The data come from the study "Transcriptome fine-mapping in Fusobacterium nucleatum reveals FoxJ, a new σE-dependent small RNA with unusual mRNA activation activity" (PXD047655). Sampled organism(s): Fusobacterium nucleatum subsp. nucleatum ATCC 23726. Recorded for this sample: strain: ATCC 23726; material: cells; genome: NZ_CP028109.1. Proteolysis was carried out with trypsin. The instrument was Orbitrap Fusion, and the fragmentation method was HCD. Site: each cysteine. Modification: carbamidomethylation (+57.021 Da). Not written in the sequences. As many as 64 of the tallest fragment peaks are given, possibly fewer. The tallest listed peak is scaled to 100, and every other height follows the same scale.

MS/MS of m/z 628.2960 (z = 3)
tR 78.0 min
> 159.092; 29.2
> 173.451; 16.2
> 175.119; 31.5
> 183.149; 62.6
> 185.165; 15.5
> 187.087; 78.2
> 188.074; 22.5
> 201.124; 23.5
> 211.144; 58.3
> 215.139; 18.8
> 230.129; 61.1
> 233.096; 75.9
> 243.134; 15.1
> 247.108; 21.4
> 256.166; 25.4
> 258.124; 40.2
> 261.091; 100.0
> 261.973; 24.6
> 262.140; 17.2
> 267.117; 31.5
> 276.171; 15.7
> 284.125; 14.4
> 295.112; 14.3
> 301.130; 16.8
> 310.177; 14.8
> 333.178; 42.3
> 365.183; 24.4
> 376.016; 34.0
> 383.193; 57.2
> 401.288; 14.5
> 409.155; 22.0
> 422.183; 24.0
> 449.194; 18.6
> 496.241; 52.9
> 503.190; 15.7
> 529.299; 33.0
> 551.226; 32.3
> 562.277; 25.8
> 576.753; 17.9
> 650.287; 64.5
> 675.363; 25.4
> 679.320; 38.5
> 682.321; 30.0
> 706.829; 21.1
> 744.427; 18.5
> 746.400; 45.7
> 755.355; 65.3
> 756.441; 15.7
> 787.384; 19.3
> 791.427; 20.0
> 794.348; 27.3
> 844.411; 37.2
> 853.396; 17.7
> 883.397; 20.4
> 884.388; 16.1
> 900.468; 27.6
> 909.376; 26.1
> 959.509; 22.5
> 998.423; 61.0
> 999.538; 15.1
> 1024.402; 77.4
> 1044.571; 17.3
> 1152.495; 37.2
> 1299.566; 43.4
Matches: {"MELPIFKDDDKESCR": "confident, 99%"}
Monoisotopic mass: 1881.8601 Da | Error: +3.2 ppm | Intensity explained: 33% | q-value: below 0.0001 | Organism: Fusobacterium nucleatum | Observed mass: 1881.866 Da
Peak assignments:
ion	m/z
b2	261.09
y8	1024.40
a2	233.10
y12^2	755.36
y10^2	650.29
y10	1299.57
y5	679.32
y9	1152.50
y4	551.23
y1	175.12
y6	794.35
y7	909.38
y3	422.18
y11^2	706.83
y9^2	576.75
Probably co-isolated: AWDSNWYADK (2+, m/z 628.27): b2 258.12, y2 262.14, y3 333.18, y4 496.24, y5 682.32, y7 883.40, y8 998.42